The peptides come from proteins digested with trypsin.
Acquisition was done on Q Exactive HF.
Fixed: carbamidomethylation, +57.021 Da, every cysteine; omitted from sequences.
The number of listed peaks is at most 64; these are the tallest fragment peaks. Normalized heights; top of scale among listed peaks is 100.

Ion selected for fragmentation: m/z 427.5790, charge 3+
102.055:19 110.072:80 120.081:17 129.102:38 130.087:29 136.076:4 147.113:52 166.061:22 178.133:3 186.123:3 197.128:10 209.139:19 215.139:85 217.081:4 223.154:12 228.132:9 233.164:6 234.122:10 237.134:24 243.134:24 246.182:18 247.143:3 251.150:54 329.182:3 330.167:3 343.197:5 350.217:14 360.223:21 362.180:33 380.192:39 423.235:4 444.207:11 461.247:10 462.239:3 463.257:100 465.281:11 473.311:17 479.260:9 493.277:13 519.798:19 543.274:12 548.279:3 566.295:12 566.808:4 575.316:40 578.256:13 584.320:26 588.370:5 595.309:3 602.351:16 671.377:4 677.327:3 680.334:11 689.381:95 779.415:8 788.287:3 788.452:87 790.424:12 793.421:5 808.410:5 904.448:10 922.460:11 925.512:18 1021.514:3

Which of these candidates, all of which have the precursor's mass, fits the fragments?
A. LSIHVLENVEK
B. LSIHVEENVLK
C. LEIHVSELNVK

(C)
Match counts for b and y ions: 2 for A, 7 for B and 16 for C.

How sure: confident
Identified fragments: 102.055 E immonium; 110.072 H immonium; 129.102 y1-H2O; 130.087 y1-NH3; 147.113 y1; 209.139 HV-CO internal; 215.139 a2; 217.081 SE internal; 223.154 IH-CO internal; 228.132 LN internal; 237.134 HV internal; 243.134 b2; 246.182 y2; 247.143 b4++; 251.150 IH internal; 330.167 SEL internal; 343.197 y3-NH3; 350.217 IHV internal; 360.223 y3; 362.180 EIH-H2O internal; 380.192 EIH internal; 444.207 SELN internal; 461.247 b8++; 463.257 y8++; 465.281 a4; 473.311 y4; 479.260 EIHV internal; 493.277 b4; 519.798 y9++; 575.316 y10-H2O++; 584.320 y10++; 602.351 y5; 671.377 y6-H2O; 689.381 y6; 788.452 y7; 808.410 b7; 925.512 y8